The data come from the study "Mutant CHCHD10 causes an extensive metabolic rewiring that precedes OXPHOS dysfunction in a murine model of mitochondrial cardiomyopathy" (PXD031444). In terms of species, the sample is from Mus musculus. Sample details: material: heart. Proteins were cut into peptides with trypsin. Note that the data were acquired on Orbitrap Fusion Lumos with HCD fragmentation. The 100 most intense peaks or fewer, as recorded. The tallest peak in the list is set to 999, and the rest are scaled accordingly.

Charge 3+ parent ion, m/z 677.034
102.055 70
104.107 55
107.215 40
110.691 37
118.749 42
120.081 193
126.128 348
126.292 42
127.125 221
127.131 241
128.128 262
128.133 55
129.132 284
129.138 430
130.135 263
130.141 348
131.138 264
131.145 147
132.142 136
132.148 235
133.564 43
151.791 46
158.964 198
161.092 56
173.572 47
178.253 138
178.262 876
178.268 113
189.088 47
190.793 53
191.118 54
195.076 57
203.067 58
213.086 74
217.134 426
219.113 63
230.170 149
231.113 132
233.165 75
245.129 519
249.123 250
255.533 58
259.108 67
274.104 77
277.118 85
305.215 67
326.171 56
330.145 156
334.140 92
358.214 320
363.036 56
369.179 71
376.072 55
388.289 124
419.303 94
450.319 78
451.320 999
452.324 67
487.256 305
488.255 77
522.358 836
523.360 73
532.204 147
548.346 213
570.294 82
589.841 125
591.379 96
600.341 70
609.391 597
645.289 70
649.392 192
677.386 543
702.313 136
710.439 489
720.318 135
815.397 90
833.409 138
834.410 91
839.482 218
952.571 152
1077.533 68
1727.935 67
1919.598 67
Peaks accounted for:
451.320  y1
522.358  y2
609.391  y3
710.439  y4
839.482  y5
952.571  y6
277.118  b2
720.318  b7
833.409  b8
1077.533  b10
591.379  y3-H2O
589.841  y8-H2O^2
259.108  b2-H2O
330.145  b3-H2O
532.204  b5-H2O
645.289  b6-H2O
702.313  b7-H2O
815.397  b8-H2O
102.055  a1
249.123  a2
161.092  internal TS-CO
189.088  internal TS
191.118  internal FA-CO
203.067  internal DS
217.134  internal PF-CO
219.113  internal FA
245.129  internal PF
274.104  internal ADS
334.140  internal FAD
358.214  internal IPF
487.256  internal PFLE
120.081  imm. F
305.215  whole tag
126.128  tag reporter
127.125  tag reporter
127.131  tag reporter
128.128  tag reporter
128.133  tag reporter
129.132  tag reporter
129.138  tag reporter
130.135  tag reporter
130.141  tag reporter
131.138  tag reporter
131.145  tag reporter
132.142  tag reporter
132.148  tag reporter
452.324  y1 iso1
488.255  internal PFLE iso1
523.360  y2 iso1
834.410  b8 iso1
Possible identities:
1) EFADSLGIPFLETSAK[TMTpro] (firm)
Modifications: a TMTpro tag on K16
Molecular formula: C87[13C]7H146N18[15N]2O29
Explained intensity: 73%
Backbone bonds with an ion: 9 of 15
From protein: Ras-related protein Rab-1A (Rab1a, P62821)
Species: Mus musculus
Precursor neutral mass: 2028.080 Da
Order not fixed by the main ion series: E1-F2, A3-G7, P9-F10